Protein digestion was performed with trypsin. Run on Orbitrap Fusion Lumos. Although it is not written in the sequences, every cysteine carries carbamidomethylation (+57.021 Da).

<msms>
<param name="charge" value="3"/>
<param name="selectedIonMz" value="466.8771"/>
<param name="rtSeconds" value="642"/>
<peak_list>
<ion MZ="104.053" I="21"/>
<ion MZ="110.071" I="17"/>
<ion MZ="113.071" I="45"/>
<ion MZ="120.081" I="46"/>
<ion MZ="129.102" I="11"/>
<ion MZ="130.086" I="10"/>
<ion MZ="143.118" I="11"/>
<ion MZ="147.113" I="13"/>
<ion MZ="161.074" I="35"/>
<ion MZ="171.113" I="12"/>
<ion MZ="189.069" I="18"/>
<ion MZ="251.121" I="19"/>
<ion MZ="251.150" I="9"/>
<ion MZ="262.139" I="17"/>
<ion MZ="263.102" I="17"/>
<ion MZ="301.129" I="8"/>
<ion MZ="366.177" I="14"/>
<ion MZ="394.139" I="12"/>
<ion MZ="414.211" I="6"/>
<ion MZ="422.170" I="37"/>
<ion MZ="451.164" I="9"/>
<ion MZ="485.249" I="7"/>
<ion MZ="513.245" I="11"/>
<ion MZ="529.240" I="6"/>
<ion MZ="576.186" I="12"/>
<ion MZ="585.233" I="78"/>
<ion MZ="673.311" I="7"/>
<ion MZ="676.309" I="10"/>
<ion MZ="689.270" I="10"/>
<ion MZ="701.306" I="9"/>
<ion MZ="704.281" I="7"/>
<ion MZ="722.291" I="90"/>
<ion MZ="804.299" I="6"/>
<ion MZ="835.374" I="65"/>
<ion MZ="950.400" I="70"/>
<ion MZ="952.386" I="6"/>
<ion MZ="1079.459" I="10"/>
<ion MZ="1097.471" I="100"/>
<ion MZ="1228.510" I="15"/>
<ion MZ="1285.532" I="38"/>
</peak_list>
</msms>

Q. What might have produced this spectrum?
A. LGMFDLHYCDK - 0.99

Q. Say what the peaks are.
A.
immonium M 104.053
immonium H 110.071
immonium F 120.081
y1-H2O+ 129.102
y1-NH3+ 130.086
a2+ 143.118
y1+ 147.113
GM-CO internal 161.074
b2+ 171.113
GM internal 189.069
LH internal 251.150
y2+ 262.139
FD internal 263.102
HY internal 301.129
DLH internal 366.177
MFD internal 394.139
LHY internal 414.211
y3+ 422.170
GMFD internal 451.164
FDLH internal 513.245
DLHY internal 529.240
HYCD internal 576.186
y4+ 585.233
y5-H2O+ 704.281
y5+ 722.291
y6+ 835.374
y7+ 950.400
y8-H2O+ 1079.459
y8+ 1097.471
y9+ 1228.510
y10+ 1285.532